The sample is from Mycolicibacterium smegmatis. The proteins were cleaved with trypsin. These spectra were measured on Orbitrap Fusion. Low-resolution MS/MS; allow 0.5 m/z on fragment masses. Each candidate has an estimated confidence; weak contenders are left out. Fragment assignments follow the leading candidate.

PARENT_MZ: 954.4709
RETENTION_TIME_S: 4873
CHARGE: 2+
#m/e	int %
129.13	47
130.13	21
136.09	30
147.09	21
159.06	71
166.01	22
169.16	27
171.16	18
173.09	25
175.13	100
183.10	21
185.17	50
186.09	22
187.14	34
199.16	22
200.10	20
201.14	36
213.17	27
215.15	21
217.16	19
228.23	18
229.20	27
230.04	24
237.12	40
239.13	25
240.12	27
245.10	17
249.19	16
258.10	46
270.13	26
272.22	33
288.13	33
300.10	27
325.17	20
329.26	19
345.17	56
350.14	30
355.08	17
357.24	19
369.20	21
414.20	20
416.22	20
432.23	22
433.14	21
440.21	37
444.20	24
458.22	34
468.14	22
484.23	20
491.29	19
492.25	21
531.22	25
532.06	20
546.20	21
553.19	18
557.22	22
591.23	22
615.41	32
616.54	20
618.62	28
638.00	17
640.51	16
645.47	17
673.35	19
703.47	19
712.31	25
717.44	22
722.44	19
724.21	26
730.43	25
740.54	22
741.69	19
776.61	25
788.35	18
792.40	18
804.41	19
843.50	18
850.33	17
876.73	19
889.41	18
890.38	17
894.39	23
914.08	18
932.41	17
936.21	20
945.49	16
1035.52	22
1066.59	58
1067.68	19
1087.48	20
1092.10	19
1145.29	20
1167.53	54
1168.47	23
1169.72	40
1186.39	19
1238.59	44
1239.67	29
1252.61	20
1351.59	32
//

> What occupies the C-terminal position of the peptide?
R = arginine.

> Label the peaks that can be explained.
y(1)+ +R (175.13), y(4)+ +TTD (492.25), y(5)+ +V (591.23), y(8)+ +TSD (894.39), y(10)+ +GD (1066.59), y(11)+ +T (1167.53), y(12)+ +A (1238.59), y(13)+ +L (1351.59), b(2)+ +VS (187.14), b(3)+ +A (258.10), b(4)+ +W (444.20), b(5)+ +L (557.22), b(2)-H2O+ (169.16), b(3)-H2O+ (240.12), a(4)+ (416.22), p-H2O++ (945.49), imm W (159.06), y(10)+ isotope (1067.68), y(11)+ isotope (1168.47), y(12)+ isotope (1239.67)

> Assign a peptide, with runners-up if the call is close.
VSAWLLATGDTSDVTTDR [very strong]

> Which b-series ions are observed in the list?
b2, b3, b4 and b5.